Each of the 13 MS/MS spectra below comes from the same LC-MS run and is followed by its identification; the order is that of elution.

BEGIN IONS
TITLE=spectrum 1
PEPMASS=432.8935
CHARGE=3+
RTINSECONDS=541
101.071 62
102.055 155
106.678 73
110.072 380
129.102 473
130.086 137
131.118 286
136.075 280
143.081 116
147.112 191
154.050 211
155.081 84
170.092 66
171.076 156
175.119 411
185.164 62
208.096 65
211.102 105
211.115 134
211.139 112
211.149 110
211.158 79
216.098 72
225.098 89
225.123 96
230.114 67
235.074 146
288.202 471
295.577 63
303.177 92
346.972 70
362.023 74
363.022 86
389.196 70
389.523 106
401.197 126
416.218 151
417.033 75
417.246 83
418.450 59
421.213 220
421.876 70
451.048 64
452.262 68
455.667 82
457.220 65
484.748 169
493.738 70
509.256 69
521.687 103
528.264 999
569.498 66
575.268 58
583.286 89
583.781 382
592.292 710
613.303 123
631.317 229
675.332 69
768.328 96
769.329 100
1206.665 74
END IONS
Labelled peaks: 175.119 y1 | 288.202 y2 | 417.246 y3 | 675.332 y5 | 416.218 y6^2 | 484.748 y7^2 | 528.264 y8^2 | 592.292 y9^2 | 583.286 y9-H2O^2 | 583.781 y9-NH3^2 | 225.123 b2-NH3 | 216.098 int. QS | 225.098 int. SH | 509.256 int. QSHR | 101.071 Q immonium | 102.055 E immonium | 110.072 H immonium
Possible sequences:
- LQSHREEEIR (firm, 99%)
Mods: none
Formula: C53H89N19O19
Theoretical neutral mass: 1295.6582 Da
Mass error: +0.4 ppm
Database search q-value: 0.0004
Protein: Enoyl-CoA delta isomerase 1, mitochondrial (LOC116295374, A0A6P8HUE9)
Measured neutral mass: 1295.659 Da

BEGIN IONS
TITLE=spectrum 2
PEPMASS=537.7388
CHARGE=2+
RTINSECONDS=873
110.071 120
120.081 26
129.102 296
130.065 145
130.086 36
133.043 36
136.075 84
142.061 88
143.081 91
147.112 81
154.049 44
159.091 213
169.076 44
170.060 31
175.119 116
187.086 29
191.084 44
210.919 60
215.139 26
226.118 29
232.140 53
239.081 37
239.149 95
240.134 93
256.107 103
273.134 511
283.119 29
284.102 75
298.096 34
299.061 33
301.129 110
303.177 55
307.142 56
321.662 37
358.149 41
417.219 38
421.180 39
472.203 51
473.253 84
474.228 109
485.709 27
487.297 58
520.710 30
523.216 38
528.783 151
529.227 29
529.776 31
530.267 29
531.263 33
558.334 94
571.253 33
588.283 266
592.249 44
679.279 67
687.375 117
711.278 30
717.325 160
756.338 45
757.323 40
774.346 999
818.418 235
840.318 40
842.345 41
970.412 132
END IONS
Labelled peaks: 175.119 y1 | 232.140 y2 | 303.177 y3 | 417.219 y4 | 531.263 y5 | 588.283 y6 | 717.325 y7 | 774.346 y8 | 301.129 b2 | 358.149 b3 | 571.253 y6-NH3 | 756.338 y8-H2O | 757.323 y8-NH3 | 472.203 y9-NH3^2 | 283.119 b2-H2O | 284.102 b2-NH3 | 273.134 a2 | 529.227 precursor-NH3^2 | 159.091 W immonium
Possible sequences:
- NWGEGNNAGR (firm, 99%)
Mods: none
Formula: C43H63N17O16
Theoretical neutral mass: 1073.4639 Da
Mass error: -0.8 ppm
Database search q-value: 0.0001
Protein: Uncharacterized protein LOC116303204 (LOC116303204, A0A6P8INV8)
Measured neutral mass: 1073.463 Da

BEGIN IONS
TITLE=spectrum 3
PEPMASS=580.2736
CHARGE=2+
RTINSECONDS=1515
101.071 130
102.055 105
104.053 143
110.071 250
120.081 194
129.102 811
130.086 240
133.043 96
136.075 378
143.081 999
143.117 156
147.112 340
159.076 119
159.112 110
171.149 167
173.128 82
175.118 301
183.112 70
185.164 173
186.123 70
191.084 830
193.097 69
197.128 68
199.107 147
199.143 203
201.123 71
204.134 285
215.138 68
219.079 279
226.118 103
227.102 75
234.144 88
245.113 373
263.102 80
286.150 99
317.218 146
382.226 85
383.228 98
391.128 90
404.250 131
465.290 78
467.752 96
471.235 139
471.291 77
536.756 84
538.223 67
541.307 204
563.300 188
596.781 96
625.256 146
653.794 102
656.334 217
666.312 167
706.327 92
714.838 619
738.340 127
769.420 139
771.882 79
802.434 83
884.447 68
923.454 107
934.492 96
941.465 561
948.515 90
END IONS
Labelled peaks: 147.112 y1 | 204.134 y2 | 317.218 y3 | 404.250 y4 | 541.307 y5 | 656.334 y6 | 769.420 y7 | 884.447 y8 | 941.465 y9 | 471.235 y9^2 | 536.756 y10^2 | 219.079 b2 | 391.128 b4 | 129.102 y1-H2O | 130.086 y1-NH3 | 186.123 y2-H2O | 923.454 y9-H2O | 191.084 a2 | 104.053 M immonium | 110.071 H immonium
Possible sequences:
- SMGDIDHSLGK (firm, 99%)
Mods: none
Formula: C47H78N14O18S
Theoretical neutral mass: 1158.5339 Da
Mass error: -1.1 ppm
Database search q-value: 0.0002
Protein: Glutathione S-transferase DHAR1, mitochondrial-like (LOC116296503, A0A6P8HYC5)
Measured neutral mass: 1158.533 Da

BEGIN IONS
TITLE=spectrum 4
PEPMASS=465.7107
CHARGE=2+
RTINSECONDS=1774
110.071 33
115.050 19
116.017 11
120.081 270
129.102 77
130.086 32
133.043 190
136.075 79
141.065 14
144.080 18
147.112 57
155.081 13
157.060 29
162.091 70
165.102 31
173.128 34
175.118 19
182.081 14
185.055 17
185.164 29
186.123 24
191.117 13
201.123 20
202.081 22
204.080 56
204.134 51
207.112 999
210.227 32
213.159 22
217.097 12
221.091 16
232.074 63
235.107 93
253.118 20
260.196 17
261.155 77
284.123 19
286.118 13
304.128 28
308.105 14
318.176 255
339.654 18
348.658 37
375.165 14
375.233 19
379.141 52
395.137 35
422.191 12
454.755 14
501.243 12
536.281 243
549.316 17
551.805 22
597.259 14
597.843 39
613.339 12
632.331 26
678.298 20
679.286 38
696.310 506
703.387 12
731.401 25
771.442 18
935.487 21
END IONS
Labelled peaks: 147.112 y1 | 204.134 y2 | 261.155 y3 | 318.176 y4 | 536.281 y6 | 696.310 y7 | 348.658 y7^2 | 422.191 y8^2 | 235.107 b2 | 395.137 b3 | 129.102 y1-H2O | 130.086 y1-NH3 | 186.123 y2-H2O | 679.286 y7-NH3 | 217.097 b2-H2O | 207.112 a2 | 115.050 int. GG | 204.080 int. C(+57.02)A-CO | 232.074 int. C(+57.02)A | 308.105 int. FC(+57.02) | 379.141 int. FC(+57.02)A | 120.081 F immonium | 133.043 C(cam) immonium
Possible sequences:
- SFC(+57.02)AFGGGK (firm, 99%)
Mods: carbamidomethylation on C3
Formula: C41H59N11O12S
Theoretical neutral mass: 929.4065 Da
Mass error: +0.3 ppm
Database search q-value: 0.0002
Protein: Tubulin polymerization-promoting protein family member 2-like (LOC116298759, A0A6P8I5G1)
Measured neutral mass: 929.407 Da

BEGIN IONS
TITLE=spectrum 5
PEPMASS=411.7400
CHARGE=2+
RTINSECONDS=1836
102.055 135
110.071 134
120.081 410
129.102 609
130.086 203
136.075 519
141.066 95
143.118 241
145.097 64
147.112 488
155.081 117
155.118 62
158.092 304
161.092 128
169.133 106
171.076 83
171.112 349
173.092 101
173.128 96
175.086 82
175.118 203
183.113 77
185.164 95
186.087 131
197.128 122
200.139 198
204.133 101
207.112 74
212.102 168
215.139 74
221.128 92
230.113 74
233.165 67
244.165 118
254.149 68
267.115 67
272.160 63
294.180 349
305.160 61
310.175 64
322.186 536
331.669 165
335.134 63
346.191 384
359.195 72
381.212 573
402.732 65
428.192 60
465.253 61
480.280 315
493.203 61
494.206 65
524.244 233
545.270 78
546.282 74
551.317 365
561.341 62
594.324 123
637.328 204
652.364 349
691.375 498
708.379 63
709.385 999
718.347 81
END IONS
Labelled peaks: 147.112 y1 | 294.180 y2 | 381.212 y3 | 480.280 y4 | 551.317 y5 | 652.364 y6 | 709.385 y7 | 171.112 b2 | 272.160 b3 | 129.102 y1-H2O | 130.086 y1-NH3 | 691.375 y7-H2O | 346.191 y7-H2O^2 | 254.149 b3-H2O | 143.118 a2 | 244.165 a3 | 402.732 precursor-H2O^2 | 145.097 int. TA-CO | 155.081 int. TA-H2O | 173.092 int. TA | 212.102 int. GTA-H2O | 230.113 int. GTA | 120.081 F immonium
Possible sequences:
- LGTAVSFK (firm, 99%)
Mods: none
Formula: C38H63N9O11
Theoretical neutral mass: 821.4647 Da
Mass error: +0.9 ppm
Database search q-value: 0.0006
Protein: Deleted in malignant brain tumors 1 protein-like (LOC116299620, A0A6P8IDD0)
Measured neutral mass: 821.465 Da

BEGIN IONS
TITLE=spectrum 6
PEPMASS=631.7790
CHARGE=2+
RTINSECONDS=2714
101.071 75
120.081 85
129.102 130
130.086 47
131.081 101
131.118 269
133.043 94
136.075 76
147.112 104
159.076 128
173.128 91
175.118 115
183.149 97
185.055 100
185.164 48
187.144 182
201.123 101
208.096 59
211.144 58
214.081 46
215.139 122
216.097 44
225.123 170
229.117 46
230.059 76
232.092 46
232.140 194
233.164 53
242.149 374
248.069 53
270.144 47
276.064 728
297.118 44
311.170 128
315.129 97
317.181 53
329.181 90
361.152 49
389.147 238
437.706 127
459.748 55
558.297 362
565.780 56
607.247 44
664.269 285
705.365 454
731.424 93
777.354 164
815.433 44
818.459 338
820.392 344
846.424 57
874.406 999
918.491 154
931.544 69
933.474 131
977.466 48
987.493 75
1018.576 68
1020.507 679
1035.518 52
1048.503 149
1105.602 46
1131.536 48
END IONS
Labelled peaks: 175.118 y1 | 232.140 y2 | 607.247 y5 | 664.269 y6 | 777.354 y7 | 874.406 y8 | 437.706 y8^2 | 987.493 y9 | 276.064 b2 | 389.147 b3 | 133.043 a1 | 248.069 a2 | 361.152 a3
Possible sequences:
- C(+57.02)DLPLGMEDGR (firm, 99%)
Mods: carbamidomethylation on C1
Formula: C50H83N15O19S2
Theoretical neutral mass: 1261.5431 Da
Mass error: +0.3 ppm
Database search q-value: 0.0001
Protein: Uncharacterized protein LOC116289133 (LOC116289133, A0A6P8H652)
Measured neutral mass: 1261.543 Da

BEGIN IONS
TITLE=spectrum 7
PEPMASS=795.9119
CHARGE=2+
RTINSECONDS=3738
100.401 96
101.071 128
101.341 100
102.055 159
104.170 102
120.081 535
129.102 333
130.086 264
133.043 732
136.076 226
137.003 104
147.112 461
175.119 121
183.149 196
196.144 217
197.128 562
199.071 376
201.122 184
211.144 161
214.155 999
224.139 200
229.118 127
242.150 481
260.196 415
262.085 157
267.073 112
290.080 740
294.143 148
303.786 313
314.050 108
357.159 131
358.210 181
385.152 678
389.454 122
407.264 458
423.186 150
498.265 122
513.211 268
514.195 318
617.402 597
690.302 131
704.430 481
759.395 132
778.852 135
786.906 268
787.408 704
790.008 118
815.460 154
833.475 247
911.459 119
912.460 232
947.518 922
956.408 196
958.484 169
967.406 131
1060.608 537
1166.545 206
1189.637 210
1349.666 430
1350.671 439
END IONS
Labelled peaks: 147.112 y1 | 260.196 y2 | 407.264 y3 | 617.402 y5 | 704.430 y6 | 833.475 y7 | 947.518 y8 | 1060.608 y9 | 1189.637 y10 | 1349.666 y11 | 242.150 b2 | 129.102 y1-H2O | 130.086 y1-NH3 | 815.460 y7-H2O | 224.139 b2-H2O | 385.152 b3-NH3 | 513.211 b4-H2O | 514.195 b4-NH3 | 956.408 b8-H2O | 1166.545 b10-H2O | 101.071 a1 | 214.155 a2 | 786.906 precursor-H2O^2 | 183.149 int. PL-CO | 211.144 int. PL | 262.085 int. C(+57.02)E-CO | 290.080 int. C(+57.02)E | 358.210 int. PLF | 102.055 E immonium | 120.081 F immonium | 133.043 C(cam) immonium | 1350.671 y11+i
Possible sequences:
- QLC(+57.02)EINESPLFLK (firm, 99%)
Mods: carbamidomethylation on C3
Formula: C71H115N17O22S
Theoretical neutral mass: 1589.8123 Da
Mass error: -1.9 ppm
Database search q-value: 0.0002
Protein: COP9 signalosome complex subunit 6 (LOC116291659, A0A6P8HPW2)
Measured neutral mass: 1589.809 Da

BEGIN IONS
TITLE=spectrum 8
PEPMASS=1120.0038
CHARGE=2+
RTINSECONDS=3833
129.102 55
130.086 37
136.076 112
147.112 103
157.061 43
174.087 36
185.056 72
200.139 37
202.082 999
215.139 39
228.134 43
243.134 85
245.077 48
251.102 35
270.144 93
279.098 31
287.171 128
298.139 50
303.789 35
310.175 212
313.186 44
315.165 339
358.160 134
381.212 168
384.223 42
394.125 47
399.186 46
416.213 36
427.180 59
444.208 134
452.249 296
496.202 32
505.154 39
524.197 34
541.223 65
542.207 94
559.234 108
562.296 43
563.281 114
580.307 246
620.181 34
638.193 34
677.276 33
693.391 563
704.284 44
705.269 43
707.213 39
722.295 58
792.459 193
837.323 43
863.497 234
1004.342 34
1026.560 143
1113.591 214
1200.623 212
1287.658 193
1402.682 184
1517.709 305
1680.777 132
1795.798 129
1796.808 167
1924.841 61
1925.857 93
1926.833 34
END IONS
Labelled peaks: 147.112 y1 | 310.175 y2 | 381.212 y3 | 452.249 y4 | 580.307 y5 | 693.391 y6 | 792.459 y7 | 863.497 y8 | 1026.560 y9 | 1113.591 y10 | 1200.623 y11 | 1287.658 y12 | 1402.682 y13 | 1517.709 y14 | 1680.777 y15 | 1795.798 y16 | 1924.841 y17 | 202.082 b2 | 315.165 b3 | 444.208 b4 | 559.234 b5 | 722.295 b6 | 837.323 b7 | 129.102 y1-H2O | 130.086 y1-NH3 | 563.281 y5-NH3 | 185.056 b2-NH3 | 298.139 b3-NH3 | 427.180 b4-NH3 | 541.223 b5-H2O | 542.207 b5-NH3 | 704.284 b6-H2O | 705.269 b6-NH3 | 174.087 a2 | 287.171 a3 | 416.213 a4 | 200.139 int. NI-CO | 215.139 int. IE-CO | 228.134 int. NI | 243.134 int. IE | 245.077 int. ED | 251.102 int. SY | 279.098 int. DY | 313.186 int. LQA | 358.160 int. IED | 384.223 int. LQAA | 394.125 int. DYD | 136.076 Y immonium | 1796.808 y16+i | 1925.857 y17+i
Possible sequences:
- SNIEDYDDSSSYAVLQAAYK (firm, 99%)
Mods: none
Formula: C97H143N23O38
Theoretical neutral mass: 2237.9964 Da
Mass error: -1.5 ppm
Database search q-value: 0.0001
Protein: Major antigen-like (LOC116302485, A0A6P8ILG1)
Measured neutral mass: 2237.993 Da

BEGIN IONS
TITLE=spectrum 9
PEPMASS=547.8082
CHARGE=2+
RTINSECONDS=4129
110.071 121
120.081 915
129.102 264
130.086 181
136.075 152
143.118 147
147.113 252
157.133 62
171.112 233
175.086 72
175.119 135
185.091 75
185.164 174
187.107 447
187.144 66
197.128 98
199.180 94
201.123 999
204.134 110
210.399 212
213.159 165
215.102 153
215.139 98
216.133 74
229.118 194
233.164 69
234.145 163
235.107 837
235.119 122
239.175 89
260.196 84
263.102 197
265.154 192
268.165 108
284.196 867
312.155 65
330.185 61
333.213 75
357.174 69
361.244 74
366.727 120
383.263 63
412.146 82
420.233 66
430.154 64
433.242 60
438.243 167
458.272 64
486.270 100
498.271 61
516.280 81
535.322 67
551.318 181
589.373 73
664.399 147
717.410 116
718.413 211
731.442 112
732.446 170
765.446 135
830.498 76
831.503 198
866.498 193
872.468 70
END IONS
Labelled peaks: 147.113 y1 | 234.145 y2 | 333.213 y3 | 551.318 y5 | 664.399 y6 | 765.446 y7 | 866.498 y8 | 229.118 b2 | 129.102 y1-H2O | 130.086 y1-NH3 | 216.133 y2-H2O | 312.155 b3-H2O | 201.123 a2 | 433.242 int. TLFA | 120.081 F immonium
Possible sequences:
- DLTTLFAVSK (firm, 99%)
Mods: none
Formula: C50H83N11O16
Theoretical neutral mass: 1093.6019 Da
Mass error: -0.1 ppm
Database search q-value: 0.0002
Protein: Uncharacterized protein LOC116289639 (LOC116289639, A0A6P8HA47)
Measured neutral mass: 1093.602 Da

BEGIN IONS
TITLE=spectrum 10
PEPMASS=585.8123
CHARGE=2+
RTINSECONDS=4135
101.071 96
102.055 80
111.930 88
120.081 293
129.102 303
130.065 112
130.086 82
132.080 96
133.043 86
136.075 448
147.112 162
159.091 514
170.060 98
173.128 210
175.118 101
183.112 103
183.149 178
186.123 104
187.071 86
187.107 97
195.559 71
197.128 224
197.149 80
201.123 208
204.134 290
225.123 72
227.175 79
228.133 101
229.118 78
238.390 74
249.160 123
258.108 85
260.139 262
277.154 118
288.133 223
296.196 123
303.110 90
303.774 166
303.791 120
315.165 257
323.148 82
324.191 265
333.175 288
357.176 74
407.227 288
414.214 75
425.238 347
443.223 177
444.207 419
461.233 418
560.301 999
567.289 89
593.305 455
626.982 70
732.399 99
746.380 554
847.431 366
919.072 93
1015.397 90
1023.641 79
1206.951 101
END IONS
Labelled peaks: 147.112 y1 | 204.134 y2 | 333.175 y3 | 461.233 y4 | 560.301 y5 | 746.380 y6 | 847.431 y7 | 225.123 b2 | 324.191 b3 | 425.238 b4 | 129.102 y1-H2O | 130.086 y1-NH3 | 186.123 y2-H2O | 187.107 y2-NH3 | 315.165 y3-H2O | 443.223 y4-H2O | 444.207 y4-NH3 | 407.227 b4-H2O | 593.305 b5-H2O | 197.128 a2 | 296.196 a3 | 173.128 int. VT-CO | 183.112 int. VT-H2O | 187.071 int. EG | 201.123 int. VT | 228.133 int. VQ | 258.108 int. QE | 260.139 int. TW-CO | 288.133 int. TW | 357.176 int. VQE | 414.214 int. WVQ | 101.071 Q immonium | 102.055 E immonium | 159.091 W immonium
Possible sequences:
- (-17.03)-QLVTWVQEGK (firm, 99%)
Mods: cyclisation to pyroglutamate on the N-terminus
Formula: C54H83N13O16
Theoretical neutral mass: 1169.6081 Da
Mass error: +1.7 ppm
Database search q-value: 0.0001
Protein: 15-oxoprostaglandin 13-reductase (LOC116302321, A0A6P8IL17)
Measured neutral mass: 1169.610 Da

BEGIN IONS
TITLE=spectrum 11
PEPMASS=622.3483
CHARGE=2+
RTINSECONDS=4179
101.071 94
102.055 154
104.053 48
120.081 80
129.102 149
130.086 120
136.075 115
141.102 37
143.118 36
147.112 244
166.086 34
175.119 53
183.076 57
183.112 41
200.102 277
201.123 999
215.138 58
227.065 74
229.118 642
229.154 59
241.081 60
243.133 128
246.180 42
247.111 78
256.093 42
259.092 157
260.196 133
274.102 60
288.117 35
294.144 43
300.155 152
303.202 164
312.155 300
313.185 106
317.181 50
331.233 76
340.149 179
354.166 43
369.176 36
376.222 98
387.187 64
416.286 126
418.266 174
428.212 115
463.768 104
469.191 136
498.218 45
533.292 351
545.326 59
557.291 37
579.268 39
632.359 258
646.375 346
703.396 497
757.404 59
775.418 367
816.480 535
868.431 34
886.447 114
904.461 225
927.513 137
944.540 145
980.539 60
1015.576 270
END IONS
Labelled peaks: 147.112 y1 | 246.180 y2 | 303.202 y3 | 416.286 y4 | 545.326 y5 | 632.359 y6 | 703.396 y7 | 816.480 y8 | 944.540 y9 | 1015.576 y10 | 229.118 b2 | 300.155 b3 | 428.212 b4 | 129.102 y1-H2O | 130.086 y1-NH3 | 229.154 y2-NH3 | 927.513 y9-NH3 | 463.768 y9-H2O^2 | 201.123 a2 | 200.102 int. AQ | 215.138 int. EI-CO | 243.133 int. EI | 288.117 int. ASE | 313.185 int. IAQ | 387.187 int. SEIG | 101.071 Q immonium | 102.055 E immonium
Possible sequences:
- DIAQLASEIGVK (firm, 99%)
Mods: none
Formula: C54H94N14O19
Theoretical neutral mass: 1242.6820 Da
Mass error: +0.1 ppm
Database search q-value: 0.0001
Protein: C-1-tetrahydrofolate synthase, cytoplasmic (LOC116289095, A0A6P8HH08)
Measured neutral mass: 1242.682 Da

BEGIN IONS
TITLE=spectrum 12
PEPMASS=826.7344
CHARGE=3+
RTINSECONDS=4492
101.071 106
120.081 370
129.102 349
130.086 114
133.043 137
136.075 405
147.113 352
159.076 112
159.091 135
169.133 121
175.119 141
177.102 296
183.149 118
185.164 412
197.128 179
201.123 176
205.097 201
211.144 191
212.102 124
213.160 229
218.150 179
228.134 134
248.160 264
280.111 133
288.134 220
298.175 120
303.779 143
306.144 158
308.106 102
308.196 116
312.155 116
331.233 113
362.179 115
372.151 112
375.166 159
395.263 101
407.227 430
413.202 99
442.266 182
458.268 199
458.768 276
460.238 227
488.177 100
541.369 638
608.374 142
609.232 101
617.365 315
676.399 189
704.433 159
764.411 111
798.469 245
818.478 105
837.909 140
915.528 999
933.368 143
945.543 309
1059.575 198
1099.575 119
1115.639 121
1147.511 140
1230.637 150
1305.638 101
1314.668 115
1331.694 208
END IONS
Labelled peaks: 147.113 y1 | 218.150 y2 | 331.233 y3 | 541.369 y5 | 704.433 y6 | 818.478 y7 | 915.528 y8 | 458.268 y8^2 | 1059.575 y10 | 1230.637 y12 | 1331.694 y13 | 764.411 y15^2 | 205.097 b2 | 306.144 b3 | 1147.511 b11 | 129.102 y1-H2O | 130.086 y1-NH3 | 201.123 y2-NH3 | 1314.668 y13-NH3 | 288.134 b3-H2O | 933.368 b9-H2O | 177.102 a2 | 159.076 int. AS | 169.133 int. PV-CO | 183.149 int. PL-CO | 197.128 int. PV | 211.144 int. PL | 212.102 int. PN | 298.175 int. PVT | 312.155 int. DPV | 375.166 int. PNY | 395.263 int. PLLA | 413.202 int. DPVT | 488.177 int. EGWD | 120.081 F immonium | 136.075 Y immonium | 159.091 W immonium
Possible sequences:
- GFTASEGWDPVTGNGSPNYPLLAK (firm, 99%)
Mods: none
Formula: C112H164N28O36
Theoretical neutral mass: 2477.1863 Da
Mass error: -2.0 ppm
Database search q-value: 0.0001
Protein: Tripeptidyl-peptidase 1 (LOC116287345, A0A6P8HB33)
Measured neutral mass: 2477.181 Da

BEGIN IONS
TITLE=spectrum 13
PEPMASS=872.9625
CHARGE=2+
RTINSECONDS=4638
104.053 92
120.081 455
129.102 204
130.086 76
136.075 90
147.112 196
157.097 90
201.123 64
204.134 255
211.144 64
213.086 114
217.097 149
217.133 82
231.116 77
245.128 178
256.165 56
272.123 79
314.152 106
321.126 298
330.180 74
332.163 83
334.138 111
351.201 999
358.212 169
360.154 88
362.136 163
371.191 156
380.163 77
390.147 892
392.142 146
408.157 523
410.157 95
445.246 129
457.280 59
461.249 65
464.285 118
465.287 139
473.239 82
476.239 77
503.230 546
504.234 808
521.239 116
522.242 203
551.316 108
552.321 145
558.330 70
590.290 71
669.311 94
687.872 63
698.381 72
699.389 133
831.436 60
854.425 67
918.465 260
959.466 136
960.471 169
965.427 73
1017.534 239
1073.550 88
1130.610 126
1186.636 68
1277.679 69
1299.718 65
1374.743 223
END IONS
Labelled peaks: 147.112 y1 | 461.249 y3 | 590.290 y4 | 831.436 y6 | 918.465 y7 | 1017.534 y8 | 1130.610 y9 | 1277.679 y10 | 1374.743 y11 | 687.872 y11^2 | 157.097 b2 | 256.165 b3 | 371.191 b4 | 130.086 y1-NH3 | 129.102 a2 | 272.123 int. GVD | 358.212 int. PFL | 360.154 int. DPF | 457.280 int. PFLV | 473.239 int. DPFL | 120.081 F immonium
Possible sequences:
- VGVDPFLVSLQEWQK (good, 90%)
Mods: none
Formula: C82H125N19O23
Theoretical neutral mass: 1743.9196 Da
Mass error: -5.2 ppm
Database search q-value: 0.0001
Protein: Xaa-Pro aminopeptidase 1-like (LOC116292260, A0A6P8HRT1)
Measured neutral mass: 1743.910 Da

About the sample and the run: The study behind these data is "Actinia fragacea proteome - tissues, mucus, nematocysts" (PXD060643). The material is from Actinia fragacea. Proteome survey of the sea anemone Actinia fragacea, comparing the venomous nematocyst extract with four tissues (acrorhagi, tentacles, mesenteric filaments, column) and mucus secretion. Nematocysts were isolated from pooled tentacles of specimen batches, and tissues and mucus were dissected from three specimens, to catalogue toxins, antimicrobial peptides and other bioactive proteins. Conditions of this sample: material: nematocysts; extract: SDT buffer protein extract, trypsin digest. Digestion enzyme: trypsin. Instrument = Q Exactive HF.